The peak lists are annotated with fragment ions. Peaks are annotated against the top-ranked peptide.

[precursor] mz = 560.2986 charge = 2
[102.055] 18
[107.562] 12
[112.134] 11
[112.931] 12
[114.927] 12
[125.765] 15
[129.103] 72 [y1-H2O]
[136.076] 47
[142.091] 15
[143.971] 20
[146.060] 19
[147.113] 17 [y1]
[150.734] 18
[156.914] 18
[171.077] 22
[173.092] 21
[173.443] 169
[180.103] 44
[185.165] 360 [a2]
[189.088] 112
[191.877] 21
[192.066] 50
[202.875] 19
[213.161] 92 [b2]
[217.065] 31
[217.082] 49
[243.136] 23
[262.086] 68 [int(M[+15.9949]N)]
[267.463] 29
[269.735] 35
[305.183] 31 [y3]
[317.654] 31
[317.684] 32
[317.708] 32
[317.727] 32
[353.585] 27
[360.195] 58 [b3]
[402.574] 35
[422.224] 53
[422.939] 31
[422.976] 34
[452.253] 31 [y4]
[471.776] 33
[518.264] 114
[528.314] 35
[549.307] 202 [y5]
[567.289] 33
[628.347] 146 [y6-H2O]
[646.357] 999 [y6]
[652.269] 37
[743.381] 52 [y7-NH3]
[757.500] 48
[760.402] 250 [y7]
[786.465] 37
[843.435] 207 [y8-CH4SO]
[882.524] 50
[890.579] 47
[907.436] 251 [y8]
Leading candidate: VIM[+15.9949]NPPFGTK [high, 99%]
Elemental formula: C51H82N12O14S; Precursor error: +2.9 ppm; Intensity explained: 64%; Protein match: rRNA N(6)-adenosine-methyltransferase METTL5 (METTL5, Q9NRN9); Residues: 123-132; Species: Homo sapiens; Observed mass: 1118.583 Da; Order taken from the database: V1-I2, G8-T9

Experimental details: Sample from Homo sapiens. The samples were not digested with a protease. For these measurements the instrument was Orbitrap Fusion.